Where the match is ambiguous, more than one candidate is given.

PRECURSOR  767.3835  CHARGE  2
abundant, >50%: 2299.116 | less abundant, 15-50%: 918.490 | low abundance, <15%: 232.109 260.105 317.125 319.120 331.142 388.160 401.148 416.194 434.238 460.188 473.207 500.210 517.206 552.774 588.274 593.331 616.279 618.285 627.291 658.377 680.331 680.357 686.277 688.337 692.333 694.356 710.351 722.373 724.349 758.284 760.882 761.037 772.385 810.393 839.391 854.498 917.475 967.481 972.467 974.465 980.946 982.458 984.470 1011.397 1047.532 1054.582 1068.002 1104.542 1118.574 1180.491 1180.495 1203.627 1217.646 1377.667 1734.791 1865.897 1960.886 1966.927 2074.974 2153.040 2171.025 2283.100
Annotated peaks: b3 317.125, internal C(+57.02)VA 331.142, b4 416.194, internal PVEM(+15.99) 473.207, a6 588.274, y5 593.331, b6 616.279, y6-CH4SO 658.377, y12-H2O(2+) 680.331, y6 722.373, y8-CH4SO 854.498, y8 918.490, y9 1047.532, y10 1118.574, y11 1217.646, y12 1377.667
Top hit: GVC(+57.02)VAEPVEM(+15.99)TVVK
Conf.: 0.99
Competing matches: none
Mods: carbamidomethylation on C3 and oxidation on M10 | Formula: C65H112N16O22S2 | Mass error: -3.5 ppm | Cleavages seen: 7 of 13 | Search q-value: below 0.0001

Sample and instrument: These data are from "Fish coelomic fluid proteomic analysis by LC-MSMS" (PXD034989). Protease for the digest: trypsin. The experiment used timsTOF Pro as its mass spectrometer.